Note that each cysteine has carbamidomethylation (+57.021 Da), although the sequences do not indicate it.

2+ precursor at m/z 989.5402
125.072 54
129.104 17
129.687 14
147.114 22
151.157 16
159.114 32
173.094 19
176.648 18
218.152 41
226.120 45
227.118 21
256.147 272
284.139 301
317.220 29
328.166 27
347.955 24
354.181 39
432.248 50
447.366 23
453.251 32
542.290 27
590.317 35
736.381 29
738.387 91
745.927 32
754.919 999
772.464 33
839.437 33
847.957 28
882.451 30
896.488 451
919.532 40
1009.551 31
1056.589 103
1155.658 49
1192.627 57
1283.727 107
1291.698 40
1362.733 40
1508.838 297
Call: SVPWPQGAVHFNLLDVAK (0.99)
Modifications: none
Theoretical neutral mass: 1977.0472 Da
Explained intensity: 84%
Bonds covered: 12 of 17
Protein's organism: Homo sapiens
Measured neutral mass: 1977.066 Da
Stretches of unproven order: S1-V2, P5-Q6, G7-A8, N12-L14
Labelled peaks: y1-H2O+ at 129.104 | y1+ at 147.114 | a2+ at 159.114 | y2+ at 218.152 | int PQ at 226.120 | int PW-CO at 256.147 | int PW at 284.139 | y3+ at 317.220 | int PQGA at 354.181 | y4+ at 432.248 | int PQGAV at 453.251 | y14-H2O++ at 745.927 | y14++ at 754.919 | y7+ at 772.464 | y15-NH3++ at 839.437 | y15++ at 847.957 | y16++ at 896.488 | y8+ at 919.532 | y9+ at 1056.589 | y10+ at 1155.658 | y12+ at 1283.727 | y14+ at 1508.838

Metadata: The sample was sourced from Homo sapiens. The protease used was trypsin. Which fragmentation method? HCD.